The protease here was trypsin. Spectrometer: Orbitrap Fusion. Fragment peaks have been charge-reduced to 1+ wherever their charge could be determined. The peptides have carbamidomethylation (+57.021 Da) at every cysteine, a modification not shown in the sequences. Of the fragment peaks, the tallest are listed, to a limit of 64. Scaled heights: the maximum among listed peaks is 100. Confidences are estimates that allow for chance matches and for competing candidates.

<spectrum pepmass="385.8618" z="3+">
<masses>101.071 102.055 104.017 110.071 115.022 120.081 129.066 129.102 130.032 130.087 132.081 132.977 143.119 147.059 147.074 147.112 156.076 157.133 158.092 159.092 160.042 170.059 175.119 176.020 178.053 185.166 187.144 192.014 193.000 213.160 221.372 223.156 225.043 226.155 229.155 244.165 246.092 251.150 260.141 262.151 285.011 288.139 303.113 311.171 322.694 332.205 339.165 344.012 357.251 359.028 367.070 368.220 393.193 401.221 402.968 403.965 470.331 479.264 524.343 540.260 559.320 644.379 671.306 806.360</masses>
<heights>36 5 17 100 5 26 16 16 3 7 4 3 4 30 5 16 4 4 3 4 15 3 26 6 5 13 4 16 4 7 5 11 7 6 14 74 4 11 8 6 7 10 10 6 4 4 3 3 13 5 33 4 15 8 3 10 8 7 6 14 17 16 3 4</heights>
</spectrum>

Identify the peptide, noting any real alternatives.
HLVEHFMSR
Conf.: near certain

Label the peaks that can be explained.
imm(H) 110.071; y1+ 175.119; imm(F) 120.081; y3+ 393.193; y4+ 540.260; b2+ 251.150; a2+ 223.156; b4+ 479.264; y2+ 262.151; imm(E) 102.055; b3-H2O+ 332.205; y6+ 806.360; y5++ 339.165; y1-NH3+ 158.092

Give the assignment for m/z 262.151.
The m/z 262.151 peak is y2+, meaning the last 2 residues (SR), charge 1+.

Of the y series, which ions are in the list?
y1, y2, y3, y4, y5 and y6.

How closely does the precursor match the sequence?
The mass error is -1.7 ppm, as the calculated m/z is 385.8624.

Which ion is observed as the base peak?
m/z: 110.071 | Ion: imm(H) | Description: the immonium ion of histidine